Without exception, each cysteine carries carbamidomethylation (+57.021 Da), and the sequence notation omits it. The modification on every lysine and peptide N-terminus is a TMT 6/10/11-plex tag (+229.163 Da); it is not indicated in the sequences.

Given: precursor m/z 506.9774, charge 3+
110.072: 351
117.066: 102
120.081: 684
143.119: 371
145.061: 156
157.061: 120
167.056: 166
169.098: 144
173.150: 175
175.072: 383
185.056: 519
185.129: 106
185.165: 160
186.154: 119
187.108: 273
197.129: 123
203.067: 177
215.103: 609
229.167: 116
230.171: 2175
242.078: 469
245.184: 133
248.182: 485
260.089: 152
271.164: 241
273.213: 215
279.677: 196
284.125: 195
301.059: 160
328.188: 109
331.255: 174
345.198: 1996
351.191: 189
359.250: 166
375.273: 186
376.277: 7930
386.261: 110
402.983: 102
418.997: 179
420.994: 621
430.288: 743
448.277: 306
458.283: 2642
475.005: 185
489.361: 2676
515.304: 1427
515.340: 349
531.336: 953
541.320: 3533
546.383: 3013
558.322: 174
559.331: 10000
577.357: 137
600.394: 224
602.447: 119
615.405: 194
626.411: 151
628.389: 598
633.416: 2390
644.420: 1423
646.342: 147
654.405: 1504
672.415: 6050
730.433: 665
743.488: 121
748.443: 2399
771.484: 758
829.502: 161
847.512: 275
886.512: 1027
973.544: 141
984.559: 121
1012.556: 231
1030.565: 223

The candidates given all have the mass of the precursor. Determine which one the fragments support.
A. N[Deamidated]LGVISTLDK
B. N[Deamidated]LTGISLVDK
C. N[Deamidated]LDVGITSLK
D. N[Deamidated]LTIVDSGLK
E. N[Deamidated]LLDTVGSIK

Candidate D: N[Deamidated]LTIVDSGLK. Counting the matched b and y ions gives 5 for A, 5 for B, 8 for C, 15 for D and 9 for E.

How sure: near certain
Interpreted peaks: 376.277 = y1+ +K, 489.361 = y2+ +L, 245.184 = y2++, 546.383 = y3+ +G, 633.416 = y4+ +S, 748.443 = y5+ +D, 847.512 = y6+ +V, 345.198 = b1+ +N[Deamidated], 458.283 = b2+ +L, 559.331 = b3+ +T, 672.415 = b4+ +I, 771.484 = b5+ +V, 886.512 = b6+ +D, 973.544 = b7+ +S, 1030.565 = b8+ +G, 359.250 = y1-NH3+, 615.405 = y4-H2O+, 730.433 = y5-H2O+, 829.502 = y6-H2O+, 541.320 = b3-H2O+, 654.405 = b4-H2O+, 1012.556 = b8-H2O+, 430.288 = a2+, 644.420 = a4+, 743.488 = a5+, 117.066 = internal SG-CO, 145.061 = internal SG, 175.072 = internal DS-CO, 185.056 = internal DS-H2O, 187.108 = internal VD-CO, 203.067 = internal DS, 215.103 = internal VD, 242.078 = internal DSG-H2O, 260.089 = internal DSG, 328.188 = internal IVD, 230.171 = whole tag